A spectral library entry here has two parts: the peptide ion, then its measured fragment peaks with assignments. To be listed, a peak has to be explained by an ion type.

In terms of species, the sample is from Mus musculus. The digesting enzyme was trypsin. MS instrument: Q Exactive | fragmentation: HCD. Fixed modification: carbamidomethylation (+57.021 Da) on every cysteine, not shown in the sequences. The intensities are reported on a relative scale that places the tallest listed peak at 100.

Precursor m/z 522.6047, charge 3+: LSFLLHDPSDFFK
110.070	21	imm. H
120.080	100	imm. F
129.101	33	y1-H2O+
130.086	23	y1-NH3+
147.112	26	y1+
173.128	32	a2+
201.122	19	b2+
207.112	23	int SF-CO
233.164	19	int FL-CO
235.107	27	int SF
251.149	6	int LH
253.092	19	int HD
261.159	8	int FL
348.191	18	b3+
366.176	6	int LHD
441.249	6	y3+
496.727	15	y8++
553.260	7	y9++
740.358	55	y6+
855.388	16	y7+
992.442	18	y8+
1105.531	8	y9+
Estimated probability: 99%